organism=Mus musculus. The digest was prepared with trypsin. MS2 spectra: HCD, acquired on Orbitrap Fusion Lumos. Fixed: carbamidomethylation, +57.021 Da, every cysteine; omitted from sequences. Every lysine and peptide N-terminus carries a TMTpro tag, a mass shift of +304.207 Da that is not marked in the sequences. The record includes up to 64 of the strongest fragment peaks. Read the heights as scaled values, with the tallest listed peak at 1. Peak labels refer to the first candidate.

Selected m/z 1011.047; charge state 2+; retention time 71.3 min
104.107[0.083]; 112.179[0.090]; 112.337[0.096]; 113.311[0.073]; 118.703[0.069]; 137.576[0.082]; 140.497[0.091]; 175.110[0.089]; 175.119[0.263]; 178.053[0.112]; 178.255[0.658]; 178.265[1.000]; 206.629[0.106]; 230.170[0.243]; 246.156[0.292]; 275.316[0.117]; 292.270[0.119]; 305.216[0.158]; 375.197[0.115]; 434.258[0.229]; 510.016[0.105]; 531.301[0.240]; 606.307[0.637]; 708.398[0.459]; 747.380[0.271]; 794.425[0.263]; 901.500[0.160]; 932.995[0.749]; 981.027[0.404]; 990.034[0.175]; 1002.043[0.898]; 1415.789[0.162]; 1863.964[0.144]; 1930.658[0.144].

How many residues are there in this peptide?
15 amino acid residues.

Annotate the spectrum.
175.119 is y1; 246.156 is y2; 375.197 is y3; 531.301 is y4; 747.380 is y6; 1415.789 is y12; 708.398 is y12^2+; 794.425 is y14^2+; 434.258 is b1; 606.307 is b3; 901.500 is b6-H2O; 1002.043 is precursor-H2O^2+; 305.216 is intact tag

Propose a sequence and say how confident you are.
EGDVLTLLESEREAR
Confidence in the match: 99%

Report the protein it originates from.
Small ribosomal subunit protein eS28 (Rps28, P62858), residues 52 to 66.